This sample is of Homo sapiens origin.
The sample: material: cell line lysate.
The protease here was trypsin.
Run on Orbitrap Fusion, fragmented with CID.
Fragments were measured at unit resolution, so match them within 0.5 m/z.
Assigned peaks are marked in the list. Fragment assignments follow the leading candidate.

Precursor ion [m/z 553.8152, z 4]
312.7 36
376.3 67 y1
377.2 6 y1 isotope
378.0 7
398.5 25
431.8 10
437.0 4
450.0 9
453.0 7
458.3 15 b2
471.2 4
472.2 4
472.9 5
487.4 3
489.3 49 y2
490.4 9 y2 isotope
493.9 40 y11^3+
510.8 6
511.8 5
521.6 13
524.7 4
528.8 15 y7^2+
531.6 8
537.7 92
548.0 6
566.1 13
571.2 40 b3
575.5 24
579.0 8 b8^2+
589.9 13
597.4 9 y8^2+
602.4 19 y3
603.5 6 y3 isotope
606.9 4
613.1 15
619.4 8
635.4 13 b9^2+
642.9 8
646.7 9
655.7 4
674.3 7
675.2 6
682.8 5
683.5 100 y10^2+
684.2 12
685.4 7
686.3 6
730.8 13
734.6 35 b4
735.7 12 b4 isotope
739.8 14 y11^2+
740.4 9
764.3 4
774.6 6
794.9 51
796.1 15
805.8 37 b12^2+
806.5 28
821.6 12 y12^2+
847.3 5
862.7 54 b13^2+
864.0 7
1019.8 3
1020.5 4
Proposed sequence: [TMT6plex]-DILYIGDHIFGDILK[TMT6plex] with a sodium ion in place of a proton (+21.982 Da) (unlocalised)
Estimated confidence: probable, 90%
Precursor neutral mass: 2211.232 Da